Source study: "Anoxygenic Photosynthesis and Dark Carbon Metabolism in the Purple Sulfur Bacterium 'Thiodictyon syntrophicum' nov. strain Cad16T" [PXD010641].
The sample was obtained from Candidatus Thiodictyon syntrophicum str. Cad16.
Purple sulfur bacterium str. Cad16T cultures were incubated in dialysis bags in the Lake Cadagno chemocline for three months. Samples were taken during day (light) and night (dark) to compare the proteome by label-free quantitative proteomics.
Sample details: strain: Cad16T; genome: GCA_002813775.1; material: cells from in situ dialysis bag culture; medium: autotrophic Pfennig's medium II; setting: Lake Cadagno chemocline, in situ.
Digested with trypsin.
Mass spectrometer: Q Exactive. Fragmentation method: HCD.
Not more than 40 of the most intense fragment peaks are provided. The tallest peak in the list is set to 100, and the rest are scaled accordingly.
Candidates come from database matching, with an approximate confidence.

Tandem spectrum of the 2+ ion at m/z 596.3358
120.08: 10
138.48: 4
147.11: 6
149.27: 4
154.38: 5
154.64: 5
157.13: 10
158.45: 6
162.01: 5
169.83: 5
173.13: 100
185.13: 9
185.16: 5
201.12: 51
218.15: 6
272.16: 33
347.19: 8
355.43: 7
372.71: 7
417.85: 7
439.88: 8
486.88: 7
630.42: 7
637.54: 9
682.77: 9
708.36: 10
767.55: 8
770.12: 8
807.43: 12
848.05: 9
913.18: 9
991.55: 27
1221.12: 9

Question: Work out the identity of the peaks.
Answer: 147.11 y1 +K; 218.15 y2 +A; 347.19 y3 +E; 708.36 y6 +DFV; 807.43 y7 +V; 991.55 y9 +AI; 201.12 b2 +TV; 272.16 b3 +A; 173.13 a2; 157.13 internal AI-CO; 185.13 internal AI; 120.08 imm(F)

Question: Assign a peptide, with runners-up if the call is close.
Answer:
1. TVAIVDFVEAK (99%)